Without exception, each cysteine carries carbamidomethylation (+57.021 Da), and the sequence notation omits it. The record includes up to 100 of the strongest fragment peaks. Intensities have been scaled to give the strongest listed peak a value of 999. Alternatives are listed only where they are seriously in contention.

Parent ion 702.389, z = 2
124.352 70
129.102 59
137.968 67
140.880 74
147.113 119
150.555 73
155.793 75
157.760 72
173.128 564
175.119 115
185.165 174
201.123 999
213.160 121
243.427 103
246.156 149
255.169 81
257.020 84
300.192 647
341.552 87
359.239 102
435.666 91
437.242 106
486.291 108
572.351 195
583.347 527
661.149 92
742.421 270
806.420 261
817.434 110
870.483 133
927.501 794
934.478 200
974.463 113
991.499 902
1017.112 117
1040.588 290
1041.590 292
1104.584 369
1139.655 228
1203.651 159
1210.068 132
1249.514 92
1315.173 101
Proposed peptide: TVVLGQSM(ox)GGVIAR
Assignment confidence: firm
PTMs: oxidation on M8 | Chemical formula: C59H106N18O19S | Theoretical neutral mass: 1402.7602 Da | Bond coverage: 9 of 13 | Protein match: T9SS type A sorting domain-containing protein (Fjoh_3777, A5FDD4) | Position in protein: 398-411 | Taxon: Flavobacterium johnsoniae | Observed mass: 1402.763 Da | Residues the ladder does not order: T1-V2, S7-M8, G9-V11
Fragment matches: 173.128 (a2) | 175.119 (y1) | 185.165 (int(VL-CO)) | 201.123 (b2) | 213.160 (int(VL)) | 246.156 (y2) | 300.192 (b3) | 359.239 (y3) | 572.351 (y6) | 742.421 (y8-CH4SO) | 806.420 (y8) | 870.483 (y9-CH4SO) | 927.501 (y10-CH4SO) | 934.478 (y9) | 991.499 (y10) | 1040.588 (y11-CH4SO) | 1041.590 (y11-CH4SO 13C) | 1104.584 (y11) | 1139.655 (y12-CH4SO) | 1203.651 (y12)

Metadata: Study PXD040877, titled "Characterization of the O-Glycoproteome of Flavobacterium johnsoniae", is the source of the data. Taxonomy: Flavobacterium johnsoniae UW101. Recorded for this sample: strain: UW101; extract: SDS-PAGE gel bands, trypsin digest. For digestion, trypsin was used. These spectra were measured on Orbitrap Fusion Lumos.